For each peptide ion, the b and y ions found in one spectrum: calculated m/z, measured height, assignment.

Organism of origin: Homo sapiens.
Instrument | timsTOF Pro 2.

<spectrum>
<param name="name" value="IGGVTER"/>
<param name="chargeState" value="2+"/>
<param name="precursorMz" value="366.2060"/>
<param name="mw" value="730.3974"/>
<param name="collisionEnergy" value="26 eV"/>
<moz>304.162 405.209 504.278 561.299 618.321</moz>
<ab>53 42 43 43 100</ab>
<ion>"y2" "y3" "y4" "y5" "y6"</ion>
</spectrum>

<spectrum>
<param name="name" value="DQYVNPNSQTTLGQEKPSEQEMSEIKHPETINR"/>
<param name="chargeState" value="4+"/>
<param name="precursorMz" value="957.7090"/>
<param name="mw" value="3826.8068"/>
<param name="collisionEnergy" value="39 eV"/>
<moz>244.093 407.156 433.728 506.225 620.267 632.336 729.389 831.363 902.429 1141.558</moz>
<ab>47 42 64 54 100 39 32 13 5 83</ab>
<ion>"b2" "b3" "y7 2+" "b4" "b5" "y5" "y6" "b7" "b16 2+" "y19 2+"</ion>
</spectrum>

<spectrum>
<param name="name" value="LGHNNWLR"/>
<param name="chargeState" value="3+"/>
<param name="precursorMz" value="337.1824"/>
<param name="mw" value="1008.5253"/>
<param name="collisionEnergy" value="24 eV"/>
<moz>288.203 308.172 420.217 422.215 448.728 474.282 536.258 588.325 702.368 722.337</moz>
<ab>56 17 54 26 47 29 39 44 100 8</ab>
<ion>"y2" "b3" "y6 2+" "b4" "y7 2+" "y3" "b5" "y4" "y5" "b6"</ion>
</spectrum>

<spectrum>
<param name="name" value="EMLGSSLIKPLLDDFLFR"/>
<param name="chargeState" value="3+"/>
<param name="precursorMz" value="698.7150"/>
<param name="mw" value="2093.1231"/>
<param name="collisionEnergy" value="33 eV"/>
<moz>261.090 435.271 518.228 568.311 582.340 605.260 632.358 697.367 699.389 745.443 788.958 812.394 830.437 832.475 860.985 917.527 925.478 1038.562 1056.576 1135.615</moz>
<ab>65 56 61 62 35 40 64 23 49 47 52 100 56 75 59 89 34 41 6 27</ab>
<ion>"b2" "y3" "b5" "y9 2+" "y4" "b6" "y10 2+" "y5" "b13 2+" "y12 2+" "y13 2+" "y6" "b15 2+" "y14 2+" "y15 2+" "y16 2+" "y7" "y8" "b10" "y9"</ion>
</spectrum>

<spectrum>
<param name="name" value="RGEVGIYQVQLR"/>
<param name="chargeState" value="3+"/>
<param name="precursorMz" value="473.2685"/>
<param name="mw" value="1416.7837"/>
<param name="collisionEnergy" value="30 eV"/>
<moz>288.203 343.172 416.262 442.241 452.238 499.262 501.772 515.330 538.317 602.838 612.346 622.343 631.349 643.389 775.410 806.452 903.468 919.536 976.557 1002.537 1130.595</moz>
<ab>34 35 37 34 4 77 34 62 44 32 100 33 32 84 34 54 36 3 40 27 15</ab>
<ion>"y2" "b3" "y3" "b4" "b8 2+" "b5" "b9 2+" "y4" "y9 2+" "y10 2+" "b6" "b11 2+" "y11 2+" "y5" "b7" "y6" "b8" "y7" "y8" "b9" "b10"</ion>
</spectrum>

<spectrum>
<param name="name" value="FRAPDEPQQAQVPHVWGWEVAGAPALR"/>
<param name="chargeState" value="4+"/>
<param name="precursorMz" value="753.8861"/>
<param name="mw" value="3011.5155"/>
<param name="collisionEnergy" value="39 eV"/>
<moz>328.198 375.214 377.732 456.293 471.227 527.330 535.257 563.804 570.775 584.352 587.294 634.805 655.389 656.844 684.339 716.336 754.457 774.907 801.395 813.389 823.434 850.929 872.968 883.500 936.997 941.448 943.968 972.479 972.516 1036.545 1065.519 1069.506 1069.579 1126.600 1130.040 1179.574 1243.604 1268.602 1312.680 1367.670 1645.860</moz>
<ab>20 14 22 31 35 17 29 2 27 65 15 8 54 19 14 100 39 12 18 7 16 16 15 6 9 10 17 18 12 14 7 10 12 6 18 15 12 8 9 17 3</ab>
<ion>"y7 2+" "b3" "y8 2+" "y4" "b8 2+" "y5" "b9 2+" "y11 2+" "b10 2+" "y6" "b5" "b11 2+" "y7" "y12 2+" "b12 2+" "b6" "y8" "y14 2+" "b14 2+" "b7" "y15 2+" "b15 2+" "y16 2+" "y9" "y17 2+" "b8" "b16 2+" "b17 2+" "y18 2+" "y19 2+" "b18 2+" "b9" "y10" "y11" "b19 2+" "b20 2+" "b22 2+" "b11" "y12" "b12" "y15"</ion>
</spectrum>

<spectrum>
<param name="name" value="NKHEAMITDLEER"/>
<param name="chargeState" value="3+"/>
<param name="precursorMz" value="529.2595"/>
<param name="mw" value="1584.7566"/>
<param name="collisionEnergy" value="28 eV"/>
<moz>290.646 304.162 356.166 380.204 381.685 412.708 433.204 463.232 509.247 520.745 546.288 577.287 580.284 661.315 672.317 711.324 736.364 762.363 824.408 875.447 925.456 1006.487 1040.483</moz>
<ab>33 17 10 13 26 18 24 10 13 14 33 21 16 29 31 25 19 100 12 31 10 2 9</ab>
<ion>"b5 2+" "y2" "b6 2+" "b3" "y6 2+" "b7 2+" "y3" "b8 2+" "b4" "b9 2+" "y4" "b10 2+" "b5" "y5" "y11 2+" "b6" "y12 2+" "y6" "b7" "y7" "b8" "y8" "b9"</ion>
</spectrum>

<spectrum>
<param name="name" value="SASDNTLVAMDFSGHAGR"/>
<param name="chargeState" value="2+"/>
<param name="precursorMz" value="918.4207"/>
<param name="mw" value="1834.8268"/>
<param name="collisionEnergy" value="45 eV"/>
<moz>303.178 361.135 475.178 576.226 584.290 689.310 731.358 788.378 846.385 859.416 977.426 1048.463 1147.531 1260.615 1590.733</moz>
<ab>41 68 68 57 59 41 61 69 36 35 75 41 100 41 7</ab>
<ion>"y3" "b4" "b5" "b6" "y6" "b7" "y7" "b8" "y8" "b9" "y9" "y10" "y11" "y12" "y15"</ion>
</spectrum>

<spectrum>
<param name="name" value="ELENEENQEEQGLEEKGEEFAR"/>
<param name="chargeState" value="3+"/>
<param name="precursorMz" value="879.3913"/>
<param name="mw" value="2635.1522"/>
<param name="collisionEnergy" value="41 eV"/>
<moz>615.262 632.812 708.331 825.884 965.469 1011.456 1075.977</moz>
<ab>63 80 66 40 37 55 100</ab>
<ion>"b5" "y11 2+" "y6" "y14 2+" "y8" "y17 2+" "y18 2+"</ion>
</spectrum>